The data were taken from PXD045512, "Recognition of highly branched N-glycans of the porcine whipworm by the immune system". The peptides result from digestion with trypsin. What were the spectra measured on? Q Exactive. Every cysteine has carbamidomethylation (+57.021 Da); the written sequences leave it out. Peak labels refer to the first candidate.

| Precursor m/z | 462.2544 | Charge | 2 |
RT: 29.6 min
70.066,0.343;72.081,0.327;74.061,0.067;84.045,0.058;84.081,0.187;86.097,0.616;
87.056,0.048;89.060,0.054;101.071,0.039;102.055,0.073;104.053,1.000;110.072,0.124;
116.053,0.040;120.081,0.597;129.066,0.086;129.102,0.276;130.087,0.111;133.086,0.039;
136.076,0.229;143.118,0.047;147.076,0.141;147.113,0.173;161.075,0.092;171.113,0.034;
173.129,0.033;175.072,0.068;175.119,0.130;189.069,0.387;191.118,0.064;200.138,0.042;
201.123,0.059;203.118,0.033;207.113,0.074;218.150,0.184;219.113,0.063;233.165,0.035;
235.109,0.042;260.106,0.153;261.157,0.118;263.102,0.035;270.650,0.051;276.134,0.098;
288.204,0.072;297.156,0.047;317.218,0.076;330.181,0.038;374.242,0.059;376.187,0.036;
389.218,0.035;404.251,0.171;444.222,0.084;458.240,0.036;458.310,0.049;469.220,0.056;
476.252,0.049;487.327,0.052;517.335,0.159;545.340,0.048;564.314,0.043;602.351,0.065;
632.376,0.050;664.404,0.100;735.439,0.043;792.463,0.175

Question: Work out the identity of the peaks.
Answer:
- 104.053: imm. M
- 86.097: imm. L/I
- 120.081: imm. F
- 189.069: b2
- 72.081: imm. V
- 129.102: y1-H2O
- 84.081: imm. K-NH3
- 218.150: y2
- 792.463: y8
- 147.113: y1
- 404.251: y4
- 517.335: y5
- 260.106: b3
- 130.087: y1-NH3
- 664.404: y6
- 276.134: int GAF
- 161.075: a2
- 129.066: int GA
- 317.218: y3
- 191.118: int AF-CO
- 219.113: int AF
- 201.123: y2-NH3
- 143.118: int VA-CO
- 735.439: y7
- 200.138: y2-H2O
- 101.071: int GA-CO
- 389.218: int GAFL
- 171.113: int VA

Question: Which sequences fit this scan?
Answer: MGAFLSVAK
Assignment confidence: 99%

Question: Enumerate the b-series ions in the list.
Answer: b2 and b3.